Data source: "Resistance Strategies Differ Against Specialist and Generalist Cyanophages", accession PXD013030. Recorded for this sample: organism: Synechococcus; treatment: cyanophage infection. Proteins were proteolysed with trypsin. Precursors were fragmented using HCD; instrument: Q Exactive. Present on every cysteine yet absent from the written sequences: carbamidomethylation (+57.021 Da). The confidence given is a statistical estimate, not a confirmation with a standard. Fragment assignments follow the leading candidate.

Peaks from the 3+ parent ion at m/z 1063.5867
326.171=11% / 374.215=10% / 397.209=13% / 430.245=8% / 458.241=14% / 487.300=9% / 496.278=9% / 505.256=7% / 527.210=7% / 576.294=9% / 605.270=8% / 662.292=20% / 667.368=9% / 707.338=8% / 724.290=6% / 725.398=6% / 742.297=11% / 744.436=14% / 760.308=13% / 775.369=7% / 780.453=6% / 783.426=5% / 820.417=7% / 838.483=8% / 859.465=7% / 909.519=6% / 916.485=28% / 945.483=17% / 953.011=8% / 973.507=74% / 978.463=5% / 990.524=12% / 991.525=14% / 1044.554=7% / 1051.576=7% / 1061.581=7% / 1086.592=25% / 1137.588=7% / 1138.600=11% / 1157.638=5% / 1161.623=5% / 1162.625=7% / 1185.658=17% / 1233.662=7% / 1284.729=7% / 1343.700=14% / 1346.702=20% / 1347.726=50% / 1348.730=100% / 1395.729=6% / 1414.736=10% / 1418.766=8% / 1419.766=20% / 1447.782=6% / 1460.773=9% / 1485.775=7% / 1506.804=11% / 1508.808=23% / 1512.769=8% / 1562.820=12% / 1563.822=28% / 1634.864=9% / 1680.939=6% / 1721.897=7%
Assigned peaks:
| m/z | ion |
|---|---|
| 326.171 | internal-LPD |
| 374.215 | y4 |
| 397.209 | internal-PDLA |
| 430.245 | a4 |
| 458.241 | b4 |
| 487.300 | y5 |
| 496.278 | internal-PDLAV |
| 725.398 | b7 |
| 744.436 | y8 |
| 838.483 | b8 |
| 859.465 | y9 |
| 909.519 | b9 |
| 916.485 | y10 |
| 973.507 | y11 |
| 1086.592 | y12 |
| 1185.658 | y13 |
| 1284.729 | y14 |
| 1395.729 | b13 |
| 1508.808 | b14 |
| 1680.939 | y18 |
Ranked matches:
- VNPFPGLLATQEQLPDLAVVLGGDGTVLGAAR, 0.90
Modifications: none
Chemical formula: C143H234N38O44
Mass error: +4.4 ppm
Bond coverage: 15 of 31
Observed mass: 3187.738 Da